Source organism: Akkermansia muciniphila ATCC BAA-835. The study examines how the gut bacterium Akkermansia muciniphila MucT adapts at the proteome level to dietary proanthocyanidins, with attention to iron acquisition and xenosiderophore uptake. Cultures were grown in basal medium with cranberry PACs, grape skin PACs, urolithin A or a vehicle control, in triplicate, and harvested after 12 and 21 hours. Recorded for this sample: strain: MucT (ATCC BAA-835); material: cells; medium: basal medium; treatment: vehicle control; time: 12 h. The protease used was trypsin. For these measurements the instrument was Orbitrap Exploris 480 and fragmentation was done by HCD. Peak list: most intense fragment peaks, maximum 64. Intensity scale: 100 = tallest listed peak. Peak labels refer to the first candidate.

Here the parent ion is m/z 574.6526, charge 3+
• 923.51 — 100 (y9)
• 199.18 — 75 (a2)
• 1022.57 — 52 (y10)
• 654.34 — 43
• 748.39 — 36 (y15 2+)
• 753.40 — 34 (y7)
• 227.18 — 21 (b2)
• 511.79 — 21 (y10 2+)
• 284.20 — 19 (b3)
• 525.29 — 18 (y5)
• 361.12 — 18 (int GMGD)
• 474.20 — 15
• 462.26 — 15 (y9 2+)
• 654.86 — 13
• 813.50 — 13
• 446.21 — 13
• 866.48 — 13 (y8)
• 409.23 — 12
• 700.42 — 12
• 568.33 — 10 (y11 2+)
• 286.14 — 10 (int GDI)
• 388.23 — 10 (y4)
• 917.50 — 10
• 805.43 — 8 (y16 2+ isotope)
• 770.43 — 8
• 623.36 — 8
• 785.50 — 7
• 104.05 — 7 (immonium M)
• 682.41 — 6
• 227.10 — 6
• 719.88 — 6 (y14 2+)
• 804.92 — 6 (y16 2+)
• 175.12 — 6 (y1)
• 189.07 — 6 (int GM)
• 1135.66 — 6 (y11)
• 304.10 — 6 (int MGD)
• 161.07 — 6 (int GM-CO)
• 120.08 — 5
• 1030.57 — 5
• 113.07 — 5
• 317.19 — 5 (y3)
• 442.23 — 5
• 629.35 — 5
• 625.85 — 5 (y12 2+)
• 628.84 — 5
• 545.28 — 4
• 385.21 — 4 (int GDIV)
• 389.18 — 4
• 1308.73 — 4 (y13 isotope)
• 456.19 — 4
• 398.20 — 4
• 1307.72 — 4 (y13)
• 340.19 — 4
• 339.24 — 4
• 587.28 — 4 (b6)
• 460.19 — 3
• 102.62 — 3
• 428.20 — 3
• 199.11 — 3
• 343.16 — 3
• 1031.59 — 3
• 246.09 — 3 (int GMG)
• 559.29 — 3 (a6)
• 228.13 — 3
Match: ILGMGDIVGLVEHAAAR
How sure: very high
Lower-ranked matches: none found
PTMs: none
Molecular formula: C75H128N22O22S
Calculated mass: 1720.9294 Da
Intensity explained: 69%
Protein: Signal recognition particle protein (ffh, B2UPS9)
Protein positions: 292-308
Organism: Akkermansia muciniphila
Measured neutral mass: 1720.936 Da
Residues the ladder does not order: V11-E12
Apparently also in the isolation window: LRPVFSIINPELFFTLPHR [z=4] - 409.23 -> y3, 623.36 -> y5, 700.42 -> b6, 770.43 -> y6, 813.50 -> b7, 917.50 -> y7